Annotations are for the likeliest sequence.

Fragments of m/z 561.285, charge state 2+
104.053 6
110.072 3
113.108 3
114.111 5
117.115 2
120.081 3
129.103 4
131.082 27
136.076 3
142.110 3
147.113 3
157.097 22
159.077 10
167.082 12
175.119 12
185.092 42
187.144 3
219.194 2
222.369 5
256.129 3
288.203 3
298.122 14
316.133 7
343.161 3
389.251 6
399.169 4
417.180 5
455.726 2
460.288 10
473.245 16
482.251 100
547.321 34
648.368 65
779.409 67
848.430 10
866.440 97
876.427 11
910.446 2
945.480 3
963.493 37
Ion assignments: 175.119 y1 +R; 288.203 y2 +L; 389.251 y3 +T; 460.288 y4 +A; 547.321 y5 +S; 648.368 y6 +T; 779.409 y7 +M; 866.440 y8 +S; 963.493 y9 +P; 482.251 y9²⁺; 159.077 b2 +SA; 256.129 b3 +P; 343.161 b4 +S; 848.430 y8-H2O; 945.480 y9-H2O; 473.245 y9-H2O²⁺; 131.082 a2; 157.097 int. PS-CO; 167.082 int. PS-H2O; 185.092 int. PS; 298.122 int. PSM-H2O; 316.133 int. PSM; 417.180 int. PSMT; 104.053 imm M
Match: SAPSMTSATLR
ID confidence: almost certain
Theoretical neutral mass: 1120.5547 Da
Matched intensity: 91%
Source protein: Aldo-keto reductase family 7 member A3 (AKR7A3, O95154)
Location: 259-269
Species: Homo sapiens
Neutral mass: 1120.555 Da

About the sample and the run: Sample: Homo sapiens. Sample conditions: material: kidney tissue; method: LC-MS/MS, Q Exactive HF. Spectra were acquired by HCD fragmentation.